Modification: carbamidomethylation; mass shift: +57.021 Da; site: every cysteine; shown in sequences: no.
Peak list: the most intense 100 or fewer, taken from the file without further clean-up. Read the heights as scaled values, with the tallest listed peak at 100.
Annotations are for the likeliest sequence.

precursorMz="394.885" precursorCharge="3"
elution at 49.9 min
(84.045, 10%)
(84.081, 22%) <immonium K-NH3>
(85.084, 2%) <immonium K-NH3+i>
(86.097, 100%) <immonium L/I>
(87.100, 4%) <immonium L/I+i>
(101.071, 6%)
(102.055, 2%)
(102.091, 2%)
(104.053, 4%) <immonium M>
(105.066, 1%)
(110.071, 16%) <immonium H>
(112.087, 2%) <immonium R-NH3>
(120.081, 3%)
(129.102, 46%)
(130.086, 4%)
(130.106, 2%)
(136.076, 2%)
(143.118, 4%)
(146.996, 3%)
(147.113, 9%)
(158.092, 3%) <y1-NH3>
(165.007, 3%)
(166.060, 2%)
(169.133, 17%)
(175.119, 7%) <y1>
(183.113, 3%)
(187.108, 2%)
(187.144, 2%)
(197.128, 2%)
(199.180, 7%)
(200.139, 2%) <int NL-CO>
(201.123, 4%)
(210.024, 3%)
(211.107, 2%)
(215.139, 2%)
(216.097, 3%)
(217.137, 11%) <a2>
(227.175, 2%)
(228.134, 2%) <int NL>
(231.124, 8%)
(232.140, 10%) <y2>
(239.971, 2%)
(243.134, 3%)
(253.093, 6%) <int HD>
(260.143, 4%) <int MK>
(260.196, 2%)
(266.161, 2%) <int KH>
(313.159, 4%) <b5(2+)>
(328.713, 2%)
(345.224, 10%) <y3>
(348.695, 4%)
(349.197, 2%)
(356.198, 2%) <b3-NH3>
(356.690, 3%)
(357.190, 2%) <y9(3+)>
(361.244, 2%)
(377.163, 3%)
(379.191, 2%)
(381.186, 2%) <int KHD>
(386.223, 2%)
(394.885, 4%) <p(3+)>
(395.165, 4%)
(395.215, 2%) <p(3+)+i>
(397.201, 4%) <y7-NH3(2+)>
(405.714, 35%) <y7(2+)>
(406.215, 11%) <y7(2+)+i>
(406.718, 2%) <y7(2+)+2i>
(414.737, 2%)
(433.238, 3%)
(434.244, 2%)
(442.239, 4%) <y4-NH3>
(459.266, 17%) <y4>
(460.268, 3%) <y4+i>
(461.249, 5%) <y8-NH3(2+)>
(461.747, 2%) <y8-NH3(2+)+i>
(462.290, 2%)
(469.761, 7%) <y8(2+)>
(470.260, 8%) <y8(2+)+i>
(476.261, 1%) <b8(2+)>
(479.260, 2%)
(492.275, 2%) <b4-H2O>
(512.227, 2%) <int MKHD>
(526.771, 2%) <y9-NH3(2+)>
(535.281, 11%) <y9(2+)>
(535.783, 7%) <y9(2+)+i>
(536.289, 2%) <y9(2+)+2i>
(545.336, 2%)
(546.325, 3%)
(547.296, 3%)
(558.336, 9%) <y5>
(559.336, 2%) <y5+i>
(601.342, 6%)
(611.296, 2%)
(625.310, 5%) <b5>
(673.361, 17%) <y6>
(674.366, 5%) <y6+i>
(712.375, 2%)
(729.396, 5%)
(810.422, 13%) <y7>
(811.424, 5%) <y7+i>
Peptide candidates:
1. LMKHDVNLGR, near certain, 99%
Matched intensity: 65% | Bonds covered: 9 of 9 | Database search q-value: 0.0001 | Neutral mass: 1181.633 Da | Stretches of unproven order: none

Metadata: Organisms in this study: Homo sapiens and Mus musculus. Cleavage enzyme: trypsin. MS used: Q Exactive.